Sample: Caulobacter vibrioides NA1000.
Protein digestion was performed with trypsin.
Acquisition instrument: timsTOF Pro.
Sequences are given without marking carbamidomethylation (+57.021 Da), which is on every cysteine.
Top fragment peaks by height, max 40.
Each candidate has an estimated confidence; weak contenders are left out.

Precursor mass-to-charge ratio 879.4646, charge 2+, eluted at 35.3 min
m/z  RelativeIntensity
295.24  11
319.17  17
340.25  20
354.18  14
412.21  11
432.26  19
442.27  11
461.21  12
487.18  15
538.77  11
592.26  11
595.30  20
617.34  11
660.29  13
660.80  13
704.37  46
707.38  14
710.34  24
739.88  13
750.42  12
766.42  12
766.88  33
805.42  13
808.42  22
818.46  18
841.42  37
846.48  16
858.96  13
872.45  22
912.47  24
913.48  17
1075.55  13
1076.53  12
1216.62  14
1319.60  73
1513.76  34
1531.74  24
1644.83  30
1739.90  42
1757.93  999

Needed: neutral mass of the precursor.
Computed: 1756.915 Da. Method: (m/z − 1.00728) × 2.

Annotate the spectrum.
319.17 y3; 432.26 y4; 617.34 y6; 704.37 y7; 841.42 y8; 912.47 y9; 1319.60 y12; 660.29 y12^2; 1531.74 y14; 1644.83 y15; 412.21 y8-18^2; 1513.76 y14-18; 739.88 b14-18^2; 1757.93 precursor; 660.80 y12^2 iso1

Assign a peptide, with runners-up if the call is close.
ILLVDEYAHSNAIGSR
How sure: 0.99

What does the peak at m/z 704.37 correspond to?
Peak m/z 704.37 -> y7: the last 7 residues (SNAIGSR), charge 1+.

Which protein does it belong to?
histidine kinase (kdpD, A0A0H3C8H5), residues 106 to 121.